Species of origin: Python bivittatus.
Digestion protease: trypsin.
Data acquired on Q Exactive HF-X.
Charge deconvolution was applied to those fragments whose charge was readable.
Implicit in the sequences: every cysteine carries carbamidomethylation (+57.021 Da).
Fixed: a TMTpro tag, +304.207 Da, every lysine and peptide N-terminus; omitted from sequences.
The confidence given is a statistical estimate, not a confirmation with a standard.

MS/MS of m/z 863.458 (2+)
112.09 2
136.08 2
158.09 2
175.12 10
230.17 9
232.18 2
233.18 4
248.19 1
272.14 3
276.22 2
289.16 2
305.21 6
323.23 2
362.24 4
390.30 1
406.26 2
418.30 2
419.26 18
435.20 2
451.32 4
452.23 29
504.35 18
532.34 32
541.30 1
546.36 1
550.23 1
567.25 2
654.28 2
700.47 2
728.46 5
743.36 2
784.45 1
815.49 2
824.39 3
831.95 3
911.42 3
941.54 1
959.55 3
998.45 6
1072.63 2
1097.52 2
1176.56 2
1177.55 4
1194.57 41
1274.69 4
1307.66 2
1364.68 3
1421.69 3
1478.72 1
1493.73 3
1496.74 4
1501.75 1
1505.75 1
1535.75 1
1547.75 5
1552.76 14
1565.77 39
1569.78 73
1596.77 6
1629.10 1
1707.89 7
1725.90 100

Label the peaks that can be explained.
175.12 [y1 +R], 289.16 [y2 +N], 452.23 [y3 +Y], 567.25 [y4 +D], 654.28 [y5 +S], 824.39 [y7 +GI], 911.42 [y8 +S], 998.45 [y9 +S], 1097.52 [y10 +V], 1194.57 [y11 +P], 1307.66 [y12 +I], 1364.68 [y13 +G], 362.24 [b1 +G], 419.26 [b2 +G], 532.34 [b3 +I], 728.46 [b5 +PV], 815.49 [b6 +S], 959.55 [b8 +SG], 1072.63 [b9 +I], 1274.69 [b11 +SD], 158.09 [y1-NH3], 272.14 [y2-NH3], 435.20 [y3-NH3], 550.23 [y4-NH3], 1176.56 [y11-H2O], 1177.55 [y11-NH3], 941.54 [b8-H2O], 504.35 [a3], 700.47 [a5], 1725.90 [prec], 541.30 [internal-PVSSGI], 112.09 [imm R-NH3], 136.08 [imm Y], 305.21 [tag ion]

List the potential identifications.
GGIPVSSGISDYNR
Est. probability: 99%